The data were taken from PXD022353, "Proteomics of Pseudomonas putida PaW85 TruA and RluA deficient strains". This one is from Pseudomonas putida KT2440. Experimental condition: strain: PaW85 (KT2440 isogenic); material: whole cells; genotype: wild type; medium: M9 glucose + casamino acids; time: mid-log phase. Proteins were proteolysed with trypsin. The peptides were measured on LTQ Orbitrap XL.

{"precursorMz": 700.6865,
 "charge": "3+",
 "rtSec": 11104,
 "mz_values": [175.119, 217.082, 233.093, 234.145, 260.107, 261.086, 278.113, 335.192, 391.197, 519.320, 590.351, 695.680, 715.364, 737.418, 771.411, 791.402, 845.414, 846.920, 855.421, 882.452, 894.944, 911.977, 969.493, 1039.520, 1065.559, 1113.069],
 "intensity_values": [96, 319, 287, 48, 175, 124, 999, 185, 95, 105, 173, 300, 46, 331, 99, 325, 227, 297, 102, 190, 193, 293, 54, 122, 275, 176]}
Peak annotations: 234.145 -> y2+ | 335.192 -> y3+ | 519.320 -> y5+ | 590.351 -> y6+ | 737.418 -> y7+ | 1065.559 -> y11+ | 791.402 -> y15++ | 855.421 -> y16++ | 911.977 -> y17++ | 278.113 -> b2+ | 391.197 -> b3+ | 846.920 -> y16-NH3++ | 260.107 -> b2-H2O+ | 261.086 -> b2-NH3+
Ranking:
  YNIQC[Carbamidomethyl]DLKDGGVFAALTSK: 50%
  YNIQC[Carbamidomethyl]DLKDGGVFAAITSK: 50%
These differ only by I and L, which have the same mass.